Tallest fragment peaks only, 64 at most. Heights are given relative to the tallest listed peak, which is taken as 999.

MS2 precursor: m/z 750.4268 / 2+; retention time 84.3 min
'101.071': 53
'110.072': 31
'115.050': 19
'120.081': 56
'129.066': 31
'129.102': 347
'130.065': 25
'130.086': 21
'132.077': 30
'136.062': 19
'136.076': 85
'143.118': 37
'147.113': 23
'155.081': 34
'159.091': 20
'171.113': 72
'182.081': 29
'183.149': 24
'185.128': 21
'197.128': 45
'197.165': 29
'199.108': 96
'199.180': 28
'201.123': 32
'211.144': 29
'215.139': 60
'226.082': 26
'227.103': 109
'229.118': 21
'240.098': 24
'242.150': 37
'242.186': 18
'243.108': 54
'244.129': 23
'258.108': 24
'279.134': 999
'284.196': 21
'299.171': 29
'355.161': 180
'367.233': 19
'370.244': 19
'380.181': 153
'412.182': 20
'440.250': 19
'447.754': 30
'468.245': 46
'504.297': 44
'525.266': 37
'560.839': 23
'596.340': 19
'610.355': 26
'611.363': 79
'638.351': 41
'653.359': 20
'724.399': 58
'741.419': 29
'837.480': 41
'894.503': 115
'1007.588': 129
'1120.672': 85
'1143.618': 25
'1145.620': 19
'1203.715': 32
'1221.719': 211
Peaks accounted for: y(1) = 182.081, y(2) = 279.134, y(3) = 380.181, b(2) = 129.066, b(3) = 242.150, b(4) = 370.244, b(6) = 596.340, b(7) = 724.399, b(8) = 837.480, b(9) = 894.503, b(9)++ = 447.754, b(10) = 1007.588, b(10)++ = 504.297, b(11) = 1120.672, b(11)++ = 560.839, b(12) = 1221.719, b(12)++ = 611.363, b(12)-H2O = 1203.715, a(2) = 101.071, parent-H2O++ = 741.419, int. GL-CO = 143.118, int. GL = 171.113, int. IT-H2O = 197.128, int. TP = 199.108, int. IT = 215.139, int. PE = 227.103, int. EQ-H2O = 240.098, int. LK = 242.186, int. EQ = 258.108, int. IGI = 284.196, int. QIG = 299.171, int. PEQ = 355.161, int. PEQI = 468.245, int. PEQIG = 525.266, int. PEQIGI = 638.351, immonium Y = 136.076
Best candidate: AGLKPEQIGIITPY (99%)
PTMs: none | Chemical formula: C70H114N16O20 | Error: -0.3 ppm | Explained intensity: 75% | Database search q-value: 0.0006 | Organism: Brugia malayi | Neutral mass: 1498.839 Da

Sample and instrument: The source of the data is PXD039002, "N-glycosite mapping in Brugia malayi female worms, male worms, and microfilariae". The sample originates from Brugia malayi. The sample: material: microfilariae; time: microfilariae; treatment: PNGase F deglycosylation in 18O water; extract: total tryptic peptides (no enrichment). Protease used: trypsin. The measurements used Q Exactive as the mass spectrometer and HCD for fragmentation.